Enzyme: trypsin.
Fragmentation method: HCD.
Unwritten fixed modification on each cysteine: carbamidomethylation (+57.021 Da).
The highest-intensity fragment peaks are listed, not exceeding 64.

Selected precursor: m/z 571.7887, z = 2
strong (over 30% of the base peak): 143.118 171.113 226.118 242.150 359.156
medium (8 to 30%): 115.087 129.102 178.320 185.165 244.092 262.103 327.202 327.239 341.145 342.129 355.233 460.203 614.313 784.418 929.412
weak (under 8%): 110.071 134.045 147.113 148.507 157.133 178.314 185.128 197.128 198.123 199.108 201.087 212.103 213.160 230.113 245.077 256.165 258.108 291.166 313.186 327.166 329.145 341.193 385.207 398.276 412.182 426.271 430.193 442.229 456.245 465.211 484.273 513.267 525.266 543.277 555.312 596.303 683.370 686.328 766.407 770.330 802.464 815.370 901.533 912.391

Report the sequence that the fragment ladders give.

The precursor ion at m/z 571.7887 carries charge 2+, so its neutral mass is 1141.563 Da.

With water plus a proton (19.018) as the starting point, the y ladder from the C-terminus reads:
y1 134.045: +115.027 = D
y2 262.103: +128.058 = Q
y3 359.156: +97.053 = P
y4 460.203: +101.047 = T
Delta mass, final y ion to intact peptide (MH+): 682.37 = a stretch that the mass alone does not identify

In the b series, reading runs from the N-terminus and begins at a proton (1.007):
b2 171.113: +170.106 = maybe A + V, or G + L/I; order not shown
b3 242.150: +71.037 = A
b4 355.233: +113.083 = L/I
b5 426.271: +71.038 = A
b6 555.312: +129.041 = E
b7 683.370: +128.058 = Q
b8 784.418: +101.048 = T
Beyond the last b ion, up to the whole peptide (MH+, less water): 340.14 = a stretch that the mass alone does not identify

Sequence with mass gaps: [170.106]ALAEQTPQD. Each L may be isoleucine.

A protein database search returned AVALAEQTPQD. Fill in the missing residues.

- AV: calculated 170.106, observed 170.106
The peptide's calculated mass is 1141.562 Da.

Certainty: secure
Peak identities:
* 134.045 = y1
* 143.118 = a2
* 157.133 = int. AL-CO
* 171.113 = b2
* 185.128 = int. AL
* 198.123 = int. PQ-CO
* 199.108 = int. TP
* 201.087 = int. AE
* 212.103 = int. QT-H2O
* 226.118 = int. PQ
* 230.113 = int. QT
* 242.150 = b3
* 244.092 = y2-H2O
* 245.077 = y2-NH3
* 256.165 = int. ALA
* 258.108 = int. EQ
* 262.103 = y2
* 327.166 = int. QTP
* 327.239 = a4
* 329.145 = int. AEQ
* 341.145 = y3-H2O
* 342.129 = y3-NH3
* 355.233 = b4
* 359.156 = y3
* 385.207 = int. ALAE
* 398.276 = a5
* 426.271 = b5
* 430.193 = int. AEQT
* 442.229 = int. LAEQ
* 460.203 = y4
* 555.312 = b6
* 683.370 = b7
* 766.407 = b8-H2O
* 770.330 = y7-H2O
* 784.418 = b8